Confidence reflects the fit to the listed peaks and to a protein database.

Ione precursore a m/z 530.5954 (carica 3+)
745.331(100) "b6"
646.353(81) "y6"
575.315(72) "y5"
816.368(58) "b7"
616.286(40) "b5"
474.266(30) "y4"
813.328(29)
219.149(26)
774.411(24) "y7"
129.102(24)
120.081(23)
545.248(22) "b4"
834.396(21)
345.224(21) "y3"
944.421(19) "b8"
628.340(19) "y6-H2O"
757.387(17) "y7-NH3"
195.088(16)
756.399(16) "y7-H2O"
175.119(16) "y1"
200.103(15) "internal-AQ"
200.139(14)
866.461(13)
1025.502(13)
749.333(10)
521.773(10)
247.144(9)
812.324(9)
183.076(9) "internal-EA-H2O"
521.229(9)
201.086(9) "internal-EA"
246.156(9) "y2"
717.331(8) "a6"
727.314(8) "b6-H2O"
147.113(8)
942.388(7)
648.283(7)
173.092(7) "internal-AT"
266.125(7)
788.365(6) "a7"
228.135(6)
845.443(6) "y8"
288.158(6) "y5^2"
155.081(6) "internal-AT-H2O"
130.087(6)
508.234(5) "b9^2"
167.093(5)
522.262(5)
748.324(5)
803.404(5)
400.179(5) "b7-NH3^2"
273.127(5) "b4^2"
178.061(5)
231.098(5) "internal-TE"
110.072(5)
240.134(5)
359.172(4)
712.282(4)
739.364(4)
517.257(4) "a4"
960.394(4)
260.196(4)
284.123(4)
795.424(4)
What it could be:
  MRQEAEAQATEVAR (prob. 0.99)
PTMs: none
Chemical formula: C63H108N22O24S
Calculated monoisotopic mass: 1588.7628 Da
Mass error: +1.0 ppm
Explained intensity: 66%
Cleavages seen: 10 of 13
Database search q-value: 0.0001
Protein: SH3 domain-containing protein 2 (SH3P2, Q8VWF1)
Species: Arabidopsis thaliana

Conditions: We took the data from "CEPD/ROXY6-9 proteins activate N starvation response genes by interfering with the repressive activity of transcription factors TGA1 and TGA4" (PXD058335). The sample was taken from Arabidopsis thaliana. The sample: strain: Col-0; material: root; treatment: biotin 150 µM, 1 h; extract: streptavidin pull-down of biotinylated proteins. Digestion was done with trypsin. The instrument in this experiment was Q Exactive HF. Peaks come from MaxQuant's processed lists, in which most multiply charged fragments are given as 1+.